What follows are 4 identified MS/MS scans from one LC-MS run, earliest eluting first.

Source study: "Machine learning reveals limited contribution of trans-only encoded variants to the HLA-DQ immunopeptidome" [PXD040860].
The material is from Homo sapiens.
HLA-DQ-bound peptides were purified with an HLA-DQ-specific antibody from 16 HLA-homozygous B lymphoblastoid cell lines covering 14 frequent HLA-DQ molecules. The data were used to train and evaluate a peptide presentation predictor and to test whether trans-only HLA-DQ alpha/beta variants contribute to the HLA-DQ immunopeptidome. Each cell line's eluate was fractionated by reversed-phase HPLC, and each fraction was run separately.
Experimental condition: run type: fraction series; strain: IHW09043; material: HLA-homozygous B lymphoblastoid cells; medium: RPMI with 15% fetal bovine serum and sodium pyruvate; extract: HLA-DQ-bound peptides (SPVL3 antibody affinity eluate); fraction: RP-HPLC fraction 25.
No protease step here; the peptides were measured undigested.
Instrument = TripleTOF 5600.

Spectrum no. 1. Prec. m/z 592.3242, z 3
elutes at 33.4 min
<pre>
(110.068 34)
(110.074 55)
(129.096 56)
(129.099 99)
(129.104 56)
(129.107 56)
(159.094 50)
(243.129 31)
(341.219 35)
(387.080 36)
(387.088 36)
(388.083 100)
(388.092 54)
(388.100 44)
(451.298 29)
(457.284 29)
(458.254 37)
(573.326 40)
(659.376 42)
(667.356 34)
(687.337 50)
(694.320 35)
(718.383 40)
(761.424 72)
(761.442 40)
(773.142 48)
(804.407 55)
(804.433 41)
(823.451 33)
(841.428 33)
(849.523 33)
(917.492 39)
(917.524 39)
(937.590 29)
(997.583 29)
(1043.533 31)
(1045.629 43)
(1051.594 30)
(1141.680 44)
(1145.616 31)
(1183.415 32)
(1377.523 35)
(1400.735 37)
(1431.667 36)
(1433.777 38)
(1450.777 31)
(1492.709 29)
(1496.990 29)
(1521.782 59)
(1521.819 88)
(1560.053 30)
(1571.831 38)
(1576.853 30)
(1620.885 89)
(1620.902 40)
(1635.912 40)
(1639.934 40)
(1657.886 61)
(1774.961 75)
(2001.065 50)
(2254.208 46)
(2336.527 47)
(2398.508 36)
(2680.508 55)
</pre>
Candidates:
- GPVAEYLKISKEIGGDV, 90%
Fragment annotation: 804.407 -> y8, 917.492 -> y9 +I, 1450.777 -> y13, 1521.819 -> y14 +A, 761.424 -> y14²⁺, 1620.885 -> y15 +V, 573.326 -> y16³⁺ +P, 1657.886 -> b16, 1433.777 -> y13-NH3, 1774.961 -> p, 458.254 -> internal ISKE

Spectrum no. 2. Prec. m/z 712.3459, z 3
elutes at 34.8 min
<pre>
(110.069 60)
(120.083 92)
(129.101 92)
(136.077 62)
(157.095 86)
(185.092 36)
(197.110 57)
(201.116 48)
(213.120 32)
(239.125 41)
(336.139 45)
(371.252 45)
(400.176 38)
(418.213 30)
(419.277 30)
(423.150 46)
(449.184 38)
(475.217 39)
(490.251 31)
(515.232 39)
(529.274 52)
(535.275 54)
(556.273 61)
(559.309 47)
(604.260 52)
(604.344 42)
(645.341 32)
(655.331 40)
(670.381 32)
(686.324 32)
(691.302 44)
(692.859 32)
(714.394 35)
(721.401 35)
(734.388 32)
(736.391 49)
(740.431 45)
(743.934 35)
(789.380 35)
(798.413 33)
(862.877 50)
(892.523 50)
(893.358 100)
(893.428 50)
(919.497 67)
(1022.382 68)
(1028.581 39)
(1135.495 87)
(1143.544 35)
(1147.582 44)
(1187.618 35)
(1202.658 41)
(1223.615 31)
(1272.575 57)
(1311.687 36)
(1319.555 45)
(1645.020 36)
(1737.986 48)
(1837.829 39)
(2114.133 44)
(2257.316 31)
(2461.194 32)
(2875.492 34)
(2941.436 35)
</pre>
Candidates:
- SPILFAFSHLESSDGEAGRD, 90%
Fragment annotation: 418.213 -> y4, 604.260 -> y6 +GE, 893.358 -> y9 +SSD, 1022.382 -> y10 +E, 1135.495 -> y11 +L, 1272.575 -> y12 +H, 862.877 -> y16²⁺, 1837.829 -> y17 +L, 185.092 -> b2 +SP, 1311.687 -> b12-H2O, 157.095 -> a2, 110.069 -> Imm-H, 120.083 -> Imm-F

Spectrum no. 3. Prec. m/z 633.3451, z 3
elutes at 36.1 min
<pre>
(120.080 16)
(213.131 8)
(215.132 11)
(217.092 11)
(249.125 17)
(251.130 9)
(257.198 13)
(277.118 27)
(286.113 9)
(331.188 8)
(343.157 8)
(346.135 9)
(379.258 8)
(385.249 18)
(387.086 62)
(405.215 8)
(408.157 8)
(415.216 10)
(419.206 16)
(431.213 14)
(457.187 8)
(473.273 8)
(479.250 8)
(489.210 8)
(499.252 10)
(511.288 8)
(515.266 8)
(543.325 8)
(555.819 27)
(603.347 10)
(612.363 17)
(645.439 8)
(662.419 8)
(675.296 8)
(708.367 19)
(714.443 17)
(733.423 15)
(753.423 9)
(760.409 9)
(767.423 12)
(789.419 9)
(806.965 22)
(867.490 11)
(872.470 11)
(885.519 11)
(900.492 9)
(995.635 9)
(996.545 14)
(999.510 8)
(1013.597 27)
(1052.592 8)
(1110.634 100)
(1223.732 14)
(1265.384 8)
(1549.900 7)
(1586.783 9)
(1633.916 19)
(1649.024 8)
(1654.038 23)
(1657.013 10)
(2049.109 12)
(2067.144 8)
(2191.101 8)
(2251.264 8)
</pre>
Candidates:
- GPMFELLPGESNKIPRL, 90%
Fragment annotation: 385.249 -> y3 +PRL, 1013.597 -> y9, 1110.634 -> y10 +P, 555.819 -> y10²⁺, 1223.732 -> y11 +L, 612.363 -> y11²⁺, 733.423 -> y13²⁺ +EL, 806.965 -> y14²⁺ +F, 872.470 -> y15²⁺ +M, 286.113 -> b3 +GPM, 675.296 -> b6 +FEL, 996.545 -> y9-NH3, 603.347 -> y11-H2O²⁺, 408.157 -> internal MFE, 120.080 -> Imm-F

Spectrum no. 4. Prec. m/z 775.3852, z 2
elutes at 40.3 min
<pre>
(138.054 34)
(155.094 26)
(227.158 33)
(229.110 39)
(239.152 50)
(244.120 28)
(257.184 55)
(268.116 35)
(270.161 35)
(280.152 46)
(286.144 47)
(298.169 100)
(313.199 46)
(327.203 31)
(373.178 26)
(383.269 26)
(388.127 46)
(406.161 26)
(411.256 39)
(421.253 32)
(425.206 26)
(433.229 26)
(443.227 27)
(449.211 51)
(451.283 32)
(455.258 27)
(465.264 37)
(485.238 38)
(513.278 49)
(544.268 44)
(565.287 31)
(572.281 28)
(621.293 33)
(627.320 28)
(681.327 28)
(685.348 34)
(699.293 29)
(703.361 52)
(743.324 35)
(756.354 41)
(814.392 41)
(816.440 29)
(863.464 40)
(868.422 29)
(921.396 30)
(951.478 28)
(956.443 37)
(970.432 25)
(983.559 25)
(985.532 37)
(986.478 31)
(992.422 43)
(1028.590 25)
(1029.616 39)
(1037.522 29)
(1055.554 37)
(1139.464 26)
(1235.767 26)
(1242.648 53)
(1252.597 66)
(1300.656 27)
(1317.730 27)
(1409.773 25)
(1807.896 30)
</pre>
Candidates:
- SPILFAFSHLESSD, 90%
Fragment annotation: 921.396 -> y8, 992.422 -> y9 +A, 1139.464 -> y10 +F, 1252.597 -> y11 +L, 298.169 -> b3 +SPI, 411.256 -> b4 +L, 863.464 -> b8, 1242.648 -> b11 +HLE, 383.269 -> a4